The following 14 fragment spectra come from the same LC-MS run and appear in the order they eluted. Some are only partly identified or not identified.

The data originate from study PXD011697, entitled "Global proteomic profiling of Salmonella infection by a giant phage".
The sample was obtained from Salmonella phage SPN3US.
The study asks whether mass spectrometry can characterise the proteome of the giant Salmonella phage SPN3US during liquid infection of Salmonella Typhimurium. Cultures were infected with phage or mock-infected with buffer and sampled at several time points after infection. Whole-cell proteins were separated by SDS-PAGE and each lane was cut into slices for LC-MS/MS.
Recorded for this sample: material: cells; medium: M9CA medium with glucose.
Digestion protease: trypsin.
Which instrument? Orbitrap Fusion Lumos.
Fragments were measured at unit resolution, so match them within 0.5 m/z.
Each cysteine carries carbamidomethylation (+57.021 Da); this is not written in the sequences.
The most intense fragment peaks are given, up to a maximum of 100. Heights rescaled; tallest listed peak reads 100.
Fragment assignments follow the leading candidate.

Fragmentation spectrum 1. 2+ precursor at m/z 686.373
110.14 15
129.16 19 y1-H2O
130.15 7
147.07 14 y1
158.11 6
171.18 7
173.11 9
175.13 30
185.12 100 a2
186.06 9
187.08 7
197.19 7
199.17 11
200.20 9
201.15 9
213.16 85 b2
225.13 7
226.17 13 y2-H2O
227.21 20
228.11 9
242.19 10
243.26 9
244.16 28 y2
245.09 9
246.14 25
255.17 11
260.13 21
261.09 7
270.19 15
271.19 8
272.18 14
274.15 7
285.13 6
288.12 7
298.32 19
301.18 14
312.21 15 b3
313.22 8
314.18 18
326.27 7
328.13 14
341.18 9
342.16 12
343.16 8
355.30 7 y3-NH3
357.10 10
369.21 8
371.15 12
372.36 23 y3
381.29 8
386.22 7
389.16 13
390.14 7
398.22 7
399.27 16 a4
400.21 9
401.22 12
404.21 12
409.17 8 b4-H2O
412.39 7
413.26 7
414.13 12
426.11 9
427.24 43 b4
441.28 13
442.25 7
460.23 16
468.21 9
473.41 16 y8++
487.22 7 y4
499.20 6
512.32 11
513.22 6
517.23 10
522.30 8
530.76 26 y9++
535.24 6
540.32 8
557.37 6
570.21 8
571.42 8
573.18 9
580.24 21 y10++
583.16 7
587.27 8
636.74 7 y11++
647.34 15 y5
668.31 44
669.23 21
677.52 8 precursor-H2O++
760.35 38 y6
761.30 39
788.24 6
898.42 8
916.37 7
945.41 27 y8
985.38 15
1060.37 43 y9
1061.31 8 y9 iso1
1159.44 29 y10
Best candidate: VLVN(+0.98)GQLCDKPK
Confidence: 0.99
Alternative assignments: none close

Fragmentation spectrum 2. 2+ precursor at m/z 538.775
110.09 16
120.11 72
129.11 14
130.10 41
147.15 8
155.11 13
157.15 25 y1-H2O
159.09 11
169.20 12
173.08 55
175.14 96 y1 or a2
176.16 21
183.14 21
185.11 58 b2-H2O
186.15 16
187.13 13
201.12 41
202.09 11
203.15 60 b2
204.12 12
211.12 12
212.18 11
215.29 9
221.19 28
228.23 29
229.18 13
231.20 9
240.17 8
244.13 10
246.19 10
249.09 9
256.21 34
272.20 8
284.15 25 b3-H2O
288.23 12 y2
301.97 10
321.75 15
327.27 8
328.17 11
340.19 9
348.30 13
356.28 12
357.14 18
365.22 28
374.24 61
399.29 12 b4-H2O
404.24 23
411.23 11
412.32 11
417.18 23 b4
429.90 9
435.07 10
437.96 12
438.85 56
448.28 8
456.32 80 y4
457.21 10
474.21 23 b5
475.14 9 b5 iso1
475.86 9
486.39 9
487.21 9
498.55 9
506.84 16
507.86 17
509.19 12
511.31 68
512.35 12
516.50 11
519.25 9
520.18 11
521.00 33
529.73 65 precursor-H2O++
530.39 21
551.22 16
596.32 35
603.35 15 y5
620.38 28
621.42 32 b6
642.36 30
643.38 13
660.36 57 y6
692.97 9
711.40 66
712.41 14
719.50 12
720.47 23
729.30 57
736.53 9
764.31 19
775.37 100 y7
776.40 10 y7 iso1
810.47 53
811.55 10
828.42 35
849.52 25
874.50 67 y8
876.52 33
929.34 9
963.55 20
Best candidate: TTVN(+0.98)GM(+15.99)PALR
Confidence: 0.99
Alternative assignments: none close

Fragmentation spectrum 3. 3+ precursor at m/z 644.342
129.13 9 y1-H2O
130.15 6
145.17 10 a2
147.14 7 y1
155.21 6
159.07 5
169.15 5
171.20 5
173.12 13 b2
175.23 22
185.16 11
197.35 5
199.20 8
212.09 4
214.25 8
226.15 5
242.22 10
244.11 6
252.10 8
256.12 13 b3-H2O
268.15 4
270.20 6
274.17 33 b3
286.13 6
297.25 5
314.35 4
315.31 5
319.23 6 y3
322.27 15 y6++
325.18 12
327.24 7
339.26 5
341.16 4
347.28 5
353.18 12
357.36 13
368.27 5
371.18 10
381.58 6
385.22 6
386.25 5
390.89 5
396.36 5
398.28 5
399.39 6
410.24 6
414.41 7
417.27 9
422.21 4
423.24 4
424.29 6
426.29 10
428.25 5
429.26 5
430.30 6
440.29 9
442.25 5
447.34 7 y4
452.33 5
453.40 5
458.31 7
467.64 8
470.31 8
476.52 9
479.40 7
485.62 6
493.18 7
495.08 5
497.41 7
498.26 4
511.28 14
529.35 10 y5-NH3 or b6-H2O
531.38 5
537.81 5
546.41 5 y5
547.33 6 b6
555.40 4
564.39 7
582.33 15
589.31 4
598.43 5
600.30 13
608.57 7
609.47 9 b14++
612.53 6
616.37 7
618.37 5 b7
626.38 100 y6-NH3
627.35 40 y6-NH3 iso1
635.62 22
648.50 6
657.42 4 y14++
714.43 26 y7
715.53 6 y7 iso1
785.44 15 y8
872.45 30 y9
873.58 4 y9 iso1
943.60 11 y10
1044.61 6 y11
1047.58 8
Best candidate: ATTTTAAPTATASAAPVQTAK
Confidence: 0.99
Alternative assignments: none close

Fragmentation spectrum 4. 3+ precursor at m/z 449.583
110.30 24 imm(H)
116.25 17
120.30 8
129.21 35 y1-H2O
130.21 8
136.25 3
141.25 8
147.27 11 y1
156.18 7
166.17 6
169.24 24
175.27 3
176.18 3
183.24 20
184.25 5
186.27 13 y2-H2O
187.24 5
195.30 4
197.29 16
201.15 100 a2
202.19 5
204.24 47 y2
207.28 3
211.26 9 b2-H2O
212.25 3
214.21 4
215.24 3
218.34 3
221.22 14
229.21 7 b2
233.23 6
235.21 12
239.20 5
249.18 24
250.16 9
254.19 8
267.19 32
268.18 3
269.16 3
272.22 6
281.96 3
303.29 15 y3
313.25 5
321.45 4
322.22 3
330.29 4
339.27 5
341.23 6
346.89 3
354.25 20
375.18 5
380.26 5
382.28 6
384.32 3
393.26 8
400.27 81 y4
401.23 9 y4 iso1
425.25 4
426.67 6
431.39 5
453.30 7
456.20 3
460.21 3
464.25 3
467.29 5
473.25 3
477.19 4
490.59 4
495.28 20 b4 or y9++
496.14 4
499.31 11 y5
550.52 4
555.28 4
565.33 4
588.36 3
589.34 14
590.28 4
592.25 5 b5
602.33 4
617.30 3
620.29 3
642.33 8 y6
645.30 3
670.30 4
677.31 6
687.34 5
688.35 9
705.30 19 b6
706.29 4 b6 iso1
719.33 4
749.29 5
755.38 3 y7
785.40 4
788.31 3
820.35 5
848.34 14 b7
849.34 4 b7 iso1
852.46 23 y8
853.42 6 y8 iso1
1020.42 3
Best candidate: DLEHPIE(+14.02)VPVGK
Confidence: 0.90
Alternative assignments: none close

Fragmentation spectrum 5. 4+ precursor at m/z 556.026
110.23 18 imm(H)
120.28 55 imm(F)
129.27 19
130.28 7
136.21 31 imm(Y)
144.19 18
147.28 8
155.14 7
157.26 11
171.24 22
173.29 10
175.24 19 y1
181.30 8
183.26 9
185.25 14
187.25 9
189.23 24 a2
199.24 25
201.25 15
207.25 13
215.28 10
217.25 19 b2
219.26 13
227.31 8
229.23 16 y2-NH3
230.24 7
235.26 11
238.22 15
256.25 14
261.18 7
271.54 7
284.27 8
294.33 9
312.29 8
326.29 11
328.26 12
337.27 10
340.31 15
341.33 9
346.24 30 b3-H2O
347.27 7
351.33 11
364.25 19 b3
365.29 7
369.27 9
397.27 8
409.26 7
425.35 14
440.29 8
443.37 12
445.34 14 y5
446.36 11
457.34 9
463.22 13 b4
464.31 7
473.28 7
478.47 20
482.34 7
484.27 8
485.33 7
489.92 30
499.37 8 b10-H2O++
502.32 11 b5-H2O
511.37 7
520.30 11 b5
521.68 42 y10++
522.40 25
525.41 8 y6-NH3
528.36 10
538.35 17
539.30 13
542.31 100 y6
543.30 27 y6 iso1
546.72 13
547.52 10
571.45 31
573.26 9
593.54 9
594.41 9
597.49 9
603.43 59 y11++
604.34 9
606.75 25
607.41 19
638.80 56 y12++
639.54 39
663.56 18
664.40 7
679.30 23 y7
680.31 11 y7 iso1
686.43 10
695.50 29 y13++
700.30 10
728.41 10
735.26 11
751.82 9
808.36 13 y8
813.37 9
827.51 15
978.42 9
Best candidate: DTFVGPTLIAYSM(+15.99)EHPGAAAR picked at isotope +1
Confidence: 0.99
Alternative assignments: none close

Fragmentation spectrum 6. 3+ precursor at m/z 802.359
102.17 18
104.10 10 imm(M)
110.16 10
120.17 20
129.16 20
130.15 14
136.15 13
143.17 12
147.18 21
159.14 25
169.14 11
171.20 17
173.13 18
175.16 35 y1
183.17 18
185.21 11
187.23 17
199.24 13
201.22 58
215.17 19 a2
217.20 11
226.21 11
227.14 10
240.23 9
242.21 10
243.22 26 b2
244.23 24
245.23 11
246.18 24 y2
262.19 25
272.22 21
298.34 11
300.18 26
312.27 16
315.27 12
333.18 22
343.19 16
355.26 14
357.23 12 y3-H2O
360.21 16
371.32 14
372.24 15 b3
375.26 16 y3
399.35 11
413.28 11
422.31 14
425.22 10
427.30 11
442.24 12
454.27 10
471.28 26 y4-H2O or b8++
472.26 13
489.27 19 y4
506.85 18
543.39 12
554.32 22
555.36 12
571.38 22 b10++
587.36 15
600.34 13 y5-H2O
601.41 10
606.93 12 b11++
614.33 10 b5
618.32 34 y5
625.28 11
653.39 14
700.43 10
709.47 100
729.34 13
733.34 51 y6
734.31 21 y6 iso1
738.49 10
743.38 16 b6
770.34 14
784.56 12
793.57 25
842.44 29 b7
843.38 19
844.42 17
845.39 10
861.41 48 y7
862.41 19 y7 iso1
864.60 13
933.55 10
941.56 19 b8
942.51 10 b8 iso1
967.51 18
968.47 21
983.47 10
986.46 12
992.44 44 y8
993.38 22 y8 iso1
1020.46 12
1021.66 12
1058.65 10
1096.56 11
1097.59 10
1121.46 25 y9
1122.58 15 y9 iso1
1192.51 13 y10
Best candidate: LEEQNEVVAEAAEMQDENEAR picked at isotope +1
Confidence: 0.99
Alternative assignments: none close

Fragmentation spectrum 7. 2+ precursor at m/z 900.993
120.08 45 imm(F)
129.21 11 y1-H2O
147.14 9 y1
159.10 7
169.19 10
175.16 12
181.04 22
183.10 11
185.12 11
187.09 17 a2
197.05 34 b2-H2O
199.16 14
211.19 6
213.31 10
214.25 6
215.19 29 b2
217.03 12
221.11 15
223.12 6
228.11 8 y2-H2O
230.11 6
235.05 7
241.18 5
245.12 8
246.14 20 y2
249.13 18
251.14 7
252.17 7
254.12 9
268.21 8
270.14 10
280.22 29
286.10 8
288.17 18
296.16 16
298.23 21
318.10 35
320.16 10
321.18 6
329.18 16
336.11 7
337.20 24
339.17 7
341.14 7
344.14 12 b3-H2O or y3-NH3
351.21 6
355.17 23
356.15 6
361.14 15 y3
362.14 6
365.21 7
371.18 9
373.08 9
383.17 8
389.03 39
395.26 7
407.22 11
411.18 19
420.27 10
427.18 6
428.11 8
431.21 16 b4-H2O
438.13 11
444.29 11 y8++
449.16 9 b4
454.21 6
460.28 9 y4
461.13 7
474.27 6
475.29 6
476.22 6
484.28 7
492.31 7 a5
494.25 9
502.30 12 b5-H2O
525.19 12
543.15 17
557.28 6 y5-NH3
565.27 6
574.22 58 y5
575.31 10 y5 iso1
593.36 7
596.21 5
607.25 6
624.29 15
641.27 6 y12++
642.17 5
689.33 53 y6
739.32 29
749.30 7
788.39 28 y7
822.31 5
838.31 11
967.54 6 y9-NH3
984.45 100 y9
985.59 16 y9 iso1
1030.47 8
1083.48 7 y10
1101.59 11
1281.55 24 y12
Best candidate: ITFSAPTVPVVN(+0.98)NVDVK
Confidence: 0.60
Alternative assignments: ITFSAPTVPVVNN(+0.98)VDVK (confidence 0.35)
The fragments leave the site open.

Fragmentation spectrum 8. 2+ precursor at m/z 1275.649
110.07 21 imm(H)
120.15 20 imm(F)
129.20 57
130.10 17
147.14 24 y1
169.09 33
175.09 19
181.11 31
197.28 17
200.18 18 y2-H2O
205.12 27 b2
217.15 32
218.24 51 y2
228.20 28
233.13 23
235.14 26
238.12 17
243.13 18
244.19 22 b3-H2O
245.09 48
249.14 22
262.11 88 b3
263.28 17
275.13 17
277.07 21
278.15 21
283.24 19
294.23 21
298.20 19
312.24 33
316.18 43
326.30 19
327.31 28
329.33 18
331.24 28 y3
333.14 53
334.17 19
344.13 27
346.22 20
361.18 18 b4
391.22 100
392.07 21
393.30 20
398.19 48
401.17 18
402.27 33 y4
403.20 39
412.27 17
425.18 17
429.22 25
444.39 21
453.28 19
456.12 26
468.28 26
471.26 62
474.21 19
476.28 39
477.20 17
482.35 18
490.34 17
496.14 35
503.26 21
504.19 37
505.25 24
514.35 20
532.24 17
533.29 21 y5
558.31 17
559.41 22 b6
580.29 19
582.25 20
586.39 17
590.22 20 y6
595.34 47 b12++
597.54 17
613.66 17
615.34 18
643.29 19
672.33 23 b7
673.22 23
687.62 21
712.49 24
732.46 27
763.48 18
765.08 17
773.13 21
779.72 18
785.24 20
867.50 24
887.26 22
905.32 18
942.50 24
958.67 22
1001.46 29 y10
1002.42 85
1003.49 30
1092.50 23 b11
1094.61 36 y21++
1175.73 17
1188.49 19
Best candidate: GFGVPTLIAVHPENDPQGEGMAIAK picked at isotope +2
Confidence: 0.80
Alternative assignments: GFGVPTLIAVHPENDPQ(+0.98)GEGMAIAK picked at isotope +1 (confidence 0.15)
Either deamidation, or the instrument picked a heavier isotope.

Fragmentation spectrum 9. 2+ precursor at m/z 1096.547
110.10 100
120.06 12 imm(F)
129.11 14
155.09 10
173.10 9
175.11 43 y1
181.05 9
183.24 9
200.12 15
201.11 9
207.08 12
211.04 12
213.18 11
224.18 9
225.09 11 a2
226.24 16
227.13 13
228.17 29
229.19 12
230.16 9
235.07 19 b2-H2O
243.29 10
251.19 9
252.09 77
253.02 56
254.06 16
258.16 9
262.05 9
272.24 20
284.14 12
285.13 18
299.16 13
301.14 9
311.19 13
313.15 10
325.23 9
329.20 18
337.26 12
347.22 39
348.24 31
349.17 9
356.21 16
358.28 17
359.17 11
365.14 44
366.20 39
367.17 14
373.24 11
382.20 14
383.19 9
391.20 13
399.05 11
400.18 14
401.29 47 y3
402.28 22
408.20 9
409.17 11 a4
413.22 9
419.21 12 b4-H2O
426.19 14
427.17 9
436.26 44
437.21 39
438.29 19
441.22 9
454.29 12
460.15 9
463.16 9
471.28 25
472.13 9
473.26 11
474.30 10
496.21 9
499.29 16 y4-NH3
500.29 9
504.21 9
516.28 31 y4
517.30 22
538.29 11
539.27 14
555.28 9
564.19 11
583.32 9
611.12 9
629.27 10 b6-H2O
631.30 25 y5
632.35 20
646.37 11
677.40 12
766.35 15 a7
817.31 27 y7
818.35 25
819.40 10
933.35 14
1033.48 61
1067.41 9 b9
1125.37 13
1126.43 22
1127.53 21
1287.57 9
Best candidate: HN(+0.98)IAPIFICPPNADDDLLR
Confidence: 0.45
Alternative assignments: HNIAPIFICPPN(+0.98)ADDDLLR (confidence 0.25); another sequence or form (confidence 0.30)
The fragments leave the site open.

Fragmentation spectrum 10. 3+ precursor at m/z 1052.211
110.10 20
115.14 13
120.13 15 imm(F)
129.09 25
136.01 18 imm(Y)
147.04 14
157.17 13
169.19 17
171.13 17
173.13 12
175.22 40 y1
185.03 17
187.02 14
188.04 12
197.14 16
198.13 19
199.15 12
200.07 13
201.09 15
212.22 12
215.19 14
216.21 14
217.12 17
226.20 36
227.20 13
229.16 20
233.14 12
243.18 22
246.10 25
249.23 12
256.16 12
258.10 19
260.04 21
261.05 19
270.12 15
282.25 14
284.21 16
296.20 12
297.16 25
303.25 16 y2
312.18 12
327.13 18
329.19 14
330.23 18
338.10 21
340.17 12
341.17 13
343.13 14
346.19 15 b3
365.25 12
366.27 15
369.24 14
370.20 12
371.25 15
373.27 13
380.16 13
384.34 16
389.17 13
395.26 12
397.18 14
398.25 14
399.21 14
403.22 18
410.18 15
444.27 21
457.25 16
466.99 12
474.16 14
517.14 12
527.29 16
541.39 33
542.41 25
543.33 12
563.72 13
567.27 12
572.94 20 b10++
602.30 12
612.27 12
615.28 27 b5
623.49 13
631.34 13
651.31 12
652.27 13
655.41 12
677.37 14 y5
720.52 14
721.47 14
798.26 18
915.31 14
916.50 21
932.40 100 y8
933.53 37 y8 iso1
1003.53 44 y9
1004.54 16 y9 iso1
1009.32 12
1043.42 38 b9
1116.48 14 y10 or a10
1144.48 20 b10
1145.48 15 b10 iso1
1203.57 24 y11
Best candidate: MTLLRPESDTPQAM(+15.99)LSYSLAPSALFNKR picked at isotope +1
Confidence: 0.99
Alternative assignments: none close

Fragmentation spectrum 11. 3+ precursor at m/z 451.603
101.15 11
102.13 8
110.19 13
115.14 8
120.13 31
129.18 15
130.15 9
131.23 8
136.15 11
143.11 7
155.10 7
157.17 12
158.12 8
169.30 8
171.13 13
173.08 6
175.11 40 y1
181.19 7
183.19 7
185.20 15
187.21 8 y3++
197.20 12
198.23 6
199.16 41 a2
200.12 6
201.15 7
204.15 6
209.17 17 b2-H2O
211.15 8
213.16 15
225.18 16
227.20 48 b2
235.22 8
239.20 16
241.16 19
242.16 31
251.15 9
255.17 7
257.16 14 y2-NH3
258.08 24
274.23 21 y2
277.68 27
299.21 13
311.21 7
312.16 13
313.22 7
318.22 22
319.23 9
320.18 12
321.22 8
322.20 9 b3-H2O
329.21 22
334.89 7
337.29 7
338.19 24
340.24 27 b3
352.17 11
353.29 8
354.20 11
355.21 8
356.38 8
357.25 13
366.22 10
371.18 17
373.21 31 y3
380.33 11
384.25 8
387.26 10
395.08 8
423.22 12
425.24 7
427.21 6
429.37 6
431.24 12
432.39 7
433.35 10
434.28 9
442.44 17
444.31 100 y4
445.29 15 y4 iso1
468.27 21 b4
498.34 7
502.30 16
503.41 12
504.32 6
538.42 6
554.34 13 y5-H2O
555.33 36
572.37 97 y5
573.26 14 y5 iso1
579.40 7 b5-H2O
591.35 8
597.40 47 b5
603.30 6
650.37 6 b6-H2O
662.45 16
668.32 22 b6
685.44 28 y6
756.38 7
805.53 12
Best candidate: (+42.01)-ALLQEALQAVVR
Confidence: 0.85
Alternative assignments: another sequence or form (confidence 0.15)

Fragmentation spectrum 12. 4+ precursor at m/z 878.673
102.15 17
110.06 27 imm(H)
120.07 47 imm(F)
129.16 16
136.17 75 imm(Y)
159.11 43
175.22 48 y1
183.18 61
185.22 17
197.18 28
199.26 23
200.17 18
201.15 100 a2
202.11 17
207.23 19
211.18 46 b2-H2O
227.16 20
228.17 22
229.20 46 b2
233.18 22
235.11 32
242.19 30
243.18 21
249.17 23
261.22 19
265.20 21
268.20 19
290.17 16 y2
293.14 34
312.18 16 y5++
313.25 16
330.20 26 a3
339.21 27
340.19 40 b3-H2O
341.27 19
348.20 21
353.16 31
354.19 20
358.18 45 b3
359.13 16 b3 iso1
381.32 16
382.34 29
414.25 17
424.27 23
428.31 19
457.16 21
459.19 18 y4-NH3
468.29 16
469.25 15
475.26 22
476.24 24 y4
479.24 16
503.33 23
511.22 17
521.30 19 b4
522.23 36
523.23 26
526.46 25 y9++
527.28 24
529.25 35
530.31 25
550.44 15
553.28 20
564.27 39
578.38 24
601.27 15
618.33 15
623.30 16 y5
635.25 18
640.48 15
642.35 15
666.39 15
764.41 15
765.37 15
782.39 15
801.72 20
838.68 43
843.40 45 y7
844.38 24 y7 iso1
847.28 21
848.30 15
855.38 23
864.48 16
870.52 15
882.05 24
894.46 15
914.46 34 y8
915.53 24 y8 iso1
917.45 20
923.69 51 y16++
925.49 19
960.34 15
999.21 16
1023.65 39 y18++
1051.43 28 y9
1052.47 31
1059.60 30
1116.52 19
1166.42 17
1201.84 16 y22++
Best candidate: EVEYLSFLQATLASLHSDNQNVHAGYFGEDR picked at isotope +1
Confidence: 0.65
Alternative assignments: EVEYLSFLQATLASLHSDN(+0.98)QNVHAGYFGEDR (confidence 0.15); EVEYLSFLQATLASLHSDNQN(+0.98)VHAGYFGEDR (confidence 0.15)
Either deamidation, or the instrument picked a heavier isotope.

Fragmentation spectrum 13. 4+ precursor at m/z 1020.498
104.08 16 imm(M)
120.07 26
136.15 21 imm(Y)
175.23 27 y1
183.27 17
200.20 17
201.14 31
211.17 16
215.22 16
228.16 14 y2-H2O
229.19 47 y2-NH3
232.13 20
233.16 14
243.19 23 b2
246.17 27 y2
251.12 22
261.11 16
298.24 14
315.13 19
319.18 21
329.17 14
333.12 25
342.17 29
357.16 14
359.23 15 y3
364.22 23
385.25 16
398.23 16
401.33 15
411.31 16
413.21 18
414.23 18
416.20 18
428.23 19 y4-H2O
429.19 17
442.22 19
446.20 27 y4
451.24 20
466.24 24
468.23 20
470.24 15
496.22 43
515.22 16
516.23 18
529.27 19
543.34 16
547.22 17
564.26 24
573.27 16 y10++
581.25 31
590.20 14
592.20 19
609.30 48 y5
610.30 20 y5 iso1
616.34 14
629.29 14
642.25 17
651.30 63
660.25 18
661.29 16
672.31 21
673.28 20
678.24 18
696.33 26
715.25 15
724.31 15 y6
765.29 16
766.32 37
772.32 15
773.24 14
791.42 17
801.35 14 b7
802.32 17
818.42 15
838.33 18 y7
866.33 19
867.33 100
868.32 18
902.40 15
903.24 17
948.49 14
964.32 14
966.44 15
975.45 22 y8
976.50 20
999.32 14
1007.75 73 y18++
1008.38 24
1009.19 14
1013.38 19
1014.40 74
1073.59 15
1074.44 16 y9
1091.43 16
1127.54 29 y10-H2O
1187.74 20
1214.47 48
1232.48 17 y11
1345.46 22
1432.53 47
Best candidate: LEMEGLQYSEIPMLAGGNMPLMQQALSAVHNDYSLAR picked at isotope +1
Confidence: 0.95
Alternative assignments: none close

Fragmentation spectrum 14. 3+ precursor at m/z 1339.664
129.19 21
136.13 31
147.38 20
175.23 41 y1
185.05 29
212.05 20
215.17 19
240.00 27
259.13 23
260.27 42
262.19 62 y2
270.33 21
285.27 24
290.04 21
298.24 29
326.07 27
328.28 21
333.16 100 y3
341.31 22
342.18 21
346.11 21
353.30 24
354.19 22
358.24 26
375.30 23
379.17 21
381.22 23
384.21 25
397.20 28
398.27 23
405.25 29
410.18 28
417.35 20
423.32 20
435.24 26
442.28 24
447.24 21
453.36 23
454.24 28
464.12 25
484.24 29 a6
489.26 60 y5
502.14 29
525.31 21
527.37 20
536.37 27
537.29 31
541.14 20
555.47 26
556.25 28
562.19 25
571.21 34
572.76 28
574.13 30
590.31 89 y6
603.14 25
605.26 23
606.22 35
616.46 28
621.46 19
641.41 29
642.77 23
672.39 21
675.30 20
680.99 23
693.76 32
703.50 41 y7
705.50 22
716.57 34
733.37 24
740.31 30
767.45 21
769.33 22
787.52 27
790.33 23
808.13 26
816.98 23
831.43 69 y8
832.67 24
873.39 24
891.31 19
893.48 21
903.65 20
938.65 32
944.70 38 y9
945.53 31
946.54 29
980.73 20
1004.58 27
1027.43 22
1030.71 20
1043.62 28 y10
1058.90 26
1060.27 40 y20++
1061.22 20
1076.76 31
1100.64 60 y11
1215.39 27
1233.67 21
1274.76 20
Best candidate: GGVLANGLNSFVSAVFNTFPNSCFGQNN(+0.98)GVIQLTGVASR picked at isotope +2
Confidence: 0.80
Alternative assignments: another sequence or form (confidence 0.20)